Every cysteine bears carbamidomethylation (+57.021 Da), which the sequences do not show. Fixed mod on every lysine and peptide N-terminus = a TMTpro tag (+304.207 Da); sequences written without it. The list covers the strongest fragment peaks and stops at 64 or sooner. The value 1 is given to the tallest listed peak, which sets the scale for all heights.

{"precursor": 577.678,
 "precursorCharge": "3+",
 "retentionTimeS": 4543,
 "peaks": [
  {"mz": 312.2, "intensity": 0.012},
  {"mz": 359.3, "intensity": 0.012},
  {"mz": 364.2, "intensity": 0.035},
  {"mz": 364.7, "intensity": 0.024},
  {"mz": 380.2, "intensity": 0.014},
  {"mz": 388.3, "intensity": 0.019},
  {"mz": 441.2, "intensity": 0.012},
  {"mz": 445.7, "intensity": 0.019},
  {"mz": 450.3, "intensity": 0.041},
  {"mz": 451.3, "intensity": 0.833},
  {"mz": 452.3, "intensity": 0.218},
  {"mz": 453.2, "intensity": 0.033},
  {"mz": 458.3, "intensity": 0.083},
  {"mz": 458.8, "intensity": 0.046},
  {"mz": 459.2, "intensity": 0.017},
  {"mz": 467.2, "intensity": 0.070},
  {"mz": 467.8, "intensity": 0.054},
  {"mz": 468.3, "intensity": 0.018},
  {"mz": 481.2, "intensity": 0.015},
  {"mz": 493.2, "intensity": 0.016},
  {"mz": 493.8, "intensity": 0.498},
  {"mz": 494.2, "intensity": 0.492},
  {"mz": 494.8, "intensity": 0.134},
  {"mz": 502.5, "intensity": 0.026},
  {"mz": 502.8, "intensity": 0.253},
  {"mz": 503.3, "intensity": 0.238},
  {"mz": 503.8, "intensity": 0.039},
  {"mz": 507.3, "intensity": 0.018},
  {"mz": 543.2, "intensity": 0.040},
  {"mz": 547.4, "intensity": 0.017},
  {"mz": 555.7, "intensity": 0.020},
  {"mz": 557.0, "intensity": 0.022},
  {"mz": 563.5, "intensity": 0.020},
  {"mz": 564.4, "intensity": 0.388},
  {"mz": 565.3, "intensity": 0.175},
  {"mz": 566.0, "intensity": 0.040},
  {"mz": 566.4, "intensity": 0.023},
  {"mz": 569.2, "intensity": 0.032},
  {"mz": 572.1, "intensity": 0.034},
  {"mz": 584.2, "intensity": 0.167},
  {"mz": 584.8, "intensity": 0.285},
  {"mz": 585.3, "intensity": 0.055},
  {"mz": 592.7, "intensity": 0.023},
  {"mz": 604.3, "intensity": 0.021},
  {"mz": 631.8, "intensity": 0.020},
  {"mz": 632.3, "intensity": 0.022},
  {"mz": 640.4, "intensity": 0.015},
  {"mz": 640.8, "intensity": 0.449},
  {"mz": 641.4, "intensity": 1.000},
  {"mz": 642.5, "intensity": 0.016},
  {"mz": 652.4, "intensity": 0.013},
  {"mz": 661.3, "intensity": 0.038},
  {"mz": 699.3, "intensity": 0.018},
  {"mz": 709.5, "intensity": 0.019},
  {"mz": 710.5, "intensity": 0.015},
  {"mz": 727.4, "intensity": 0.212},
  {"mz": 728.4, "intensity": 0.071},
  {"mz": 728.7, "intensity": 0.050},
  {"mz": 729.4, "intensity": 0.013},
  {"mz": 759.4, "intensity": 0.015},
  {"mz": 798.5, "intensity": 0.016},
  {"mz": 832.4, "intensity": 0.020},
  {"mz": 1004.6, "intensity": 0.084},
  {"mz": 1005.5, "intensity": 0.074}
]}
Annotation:
y(1) +K 451.3
y(2) +L 564.4
y(3) +Y 727.4
y(3)(2+) 364.2
y(5)(2+) +TA 450.3
b(3) +AVE 604.3
b(5) +ID 832.4
b(6)(2+) +T 467.2
b(7) +A 1004.6
b(7)(2+) 502.8
b(8)(2+) +Y 584.8
b(9)(2+) +L 640.8
b(7)-H2O(2+) 493.8
b(6)-H2O(2+) or b(2)-NH3 458.3
y(1)+i 452.3
y(2)+i 565.3
y(3)+i 728.4
Proposed peptide: AVEIDTAYLK, 0.99
Modified residues: only the fixed ones
Theoretical neutral mass: 1730.0111 Da
Share of listed intensity explained: 55%
Backbone bonds with an ion: 6 of 9
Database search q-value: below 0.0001
Protein match: Probable allantoicase (alc, A0A291QJ86)
Order not shown by the fragments: A1-E3, I4-D5

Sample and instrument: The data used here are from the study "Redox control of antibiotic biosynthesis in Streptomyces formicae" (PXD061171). The sample material stems from Streptomyces formicae. Conditions of this sample: material: whole-cell biomass; medium: SFM agar; time: 5 days growth. Digestion was done with trypsin. The peptide ions were fragmented by CID; the mass spectrometer was Orbitrap Eclipse. Fragment tolerance: 0.5 m/z.